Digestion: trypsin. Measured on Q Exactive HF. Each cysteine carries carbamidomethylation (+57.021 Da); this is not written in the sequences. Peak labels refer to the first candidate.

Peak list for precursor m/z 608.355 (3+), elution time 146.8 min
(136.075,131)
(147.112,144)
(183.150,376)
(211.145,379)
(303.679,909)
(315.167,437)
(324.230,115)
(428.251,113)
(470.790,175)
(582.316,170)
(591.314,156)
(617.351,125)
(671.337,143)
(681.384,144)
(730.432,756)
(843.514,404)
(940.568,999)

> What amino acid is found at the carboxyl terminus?
K (lysine).

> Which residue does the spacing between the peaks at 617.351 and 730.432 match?
With a residue mass of 113.084, leucine or isoleucine (L/I) matches the gap of 113.081.

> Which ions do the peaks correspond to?
y8	940.568
y6	730.432
b3	315.167
y7	843.514
LP internal	211.145
LP-28 internal	183.150
y8^2+	470.790
PLLEE internal	582.316
PLLEEV internal	681.384
y1	147.112
b6	671.337
y5	617.351
LPL internal	324.230
b4	428.251

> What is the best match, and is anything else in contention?
ISNIQDVLPLLEEVLK (high)